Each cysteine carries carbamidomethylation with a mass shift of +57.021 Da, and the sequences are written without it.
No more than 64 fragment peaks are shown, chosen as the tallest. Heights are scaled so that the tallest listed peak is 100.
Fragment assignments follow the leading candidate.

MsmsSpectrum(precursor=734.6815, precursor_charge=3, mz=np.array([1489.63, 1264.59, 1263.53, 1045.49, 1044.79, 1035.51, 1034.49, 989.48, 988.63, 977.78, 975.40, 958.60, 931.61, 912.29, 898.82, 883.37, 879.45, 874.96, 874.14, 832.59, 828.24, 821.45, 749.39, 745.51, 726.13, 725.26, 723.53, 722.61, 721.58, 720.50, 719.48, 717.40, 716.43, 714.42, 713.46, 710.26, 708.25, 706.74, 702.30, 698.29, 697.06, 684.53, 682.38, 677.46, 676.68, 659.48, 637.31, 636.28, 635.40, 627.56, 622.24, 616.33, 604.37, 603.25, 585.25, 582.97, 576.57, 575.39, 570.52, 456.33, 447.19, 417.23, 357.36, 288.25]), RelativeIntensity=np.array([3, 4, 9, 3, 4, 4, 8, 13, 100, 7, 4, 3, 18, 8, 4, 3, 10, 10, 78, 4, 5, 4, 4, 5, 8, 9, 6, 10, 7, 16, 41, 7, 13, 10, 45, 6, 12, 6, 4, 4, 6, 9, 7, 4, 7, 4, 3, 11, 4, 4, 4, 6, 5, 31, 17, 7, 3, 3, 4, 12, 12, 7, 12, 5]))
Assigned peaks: {"616.33": "y5+", "713.46": "y6+", "357.36": "y6++", "828.24": "y7+", "975.40": "y8+", "603.25": "y10++", "874.14": "y15++", "931.61": "y16++", "988.63": "y17++", "456.33": "b4+", "1489.63": "b13+", "745.51": "b13++", "821.45": "b8-NH3+", "714.42": "y6+ isotope"}
What it could be:
1) IINDPGLDCTKFDPPCPSR [99%]
Modified residues: only the fixed ones | Molecular formula: C94H148N26O31S2 | Mass error: -0.8 ppm | Backbone bonds with an ion: 8 of 18 | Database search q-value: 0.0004 | Measured neutral mass: 2201.023 Da | Stretches of unproven order: P5-C9, T10-K11, P15-R19

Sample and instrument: Organism of origin: Magallana gigas. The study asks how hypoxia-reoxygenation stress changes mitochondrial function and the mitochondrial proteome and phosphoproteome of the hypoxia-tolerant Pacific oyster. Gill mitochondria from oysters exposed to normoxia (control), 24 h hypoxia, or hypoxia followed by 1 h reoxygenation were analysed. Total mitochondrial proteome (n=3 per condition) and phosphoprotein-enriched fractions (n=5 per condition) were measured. Sample details: material: gill mitochondria; extract: phosphoprotein-enriched mitochondrial proteins. Proteins were digested with trypsin. Low-resolution MS/MS; allow 0.5 m/z on fragment masses.